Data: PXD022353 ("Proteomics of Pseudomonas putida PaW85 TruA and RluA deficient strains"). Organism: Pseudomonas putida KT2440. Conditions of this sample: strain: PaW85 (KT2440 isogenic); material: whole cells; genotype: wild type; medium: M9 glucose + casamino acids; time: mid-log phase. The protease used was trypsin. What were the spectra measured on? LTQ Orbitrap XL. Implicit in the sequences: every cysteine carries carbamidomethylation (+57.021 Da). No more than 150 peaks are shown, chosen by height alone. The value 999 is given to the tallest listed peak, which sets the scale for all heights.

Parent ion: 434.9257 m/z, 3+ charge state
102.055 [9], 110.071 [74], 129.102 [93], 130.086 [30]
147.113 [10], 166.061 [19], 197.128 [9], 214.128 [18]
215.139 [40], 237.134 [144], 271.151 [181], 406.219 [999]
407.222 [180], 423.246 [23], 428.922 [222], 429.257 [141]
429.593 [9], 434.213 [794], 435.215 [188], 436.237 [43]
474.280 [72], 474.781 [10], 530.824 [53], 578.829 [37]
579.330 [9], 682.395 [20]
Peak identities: 102.055 (a1); 110.071 (H immonium); 129.102 (y1-H2O); 130.086 (y1-NH3); 147.113 (y1); 215.139 (a2); 428.922 (prec-H2O^3+); 429.257 (prec-H2O^3+ M+1); 429.593 (prec-H2O^3+ M+2); 474.280 (y7^2+); 474.781 (y7^2+ M+1); 530.824 (y8^2+); 578.829 (b9^2+); 579.330 (b9^2+ M+1); 682.395 (y5)
Rank 1: ELLHKHRLEK - 0.90
Modifications: none
Calculated mass: 1301.7568 Da
Explained intensity: 24%
Bond coverage: 4 of 9
Observed mass: 1301.755 Da
Residues the ladder does not order: E1-L2, H4-K5, H6-E9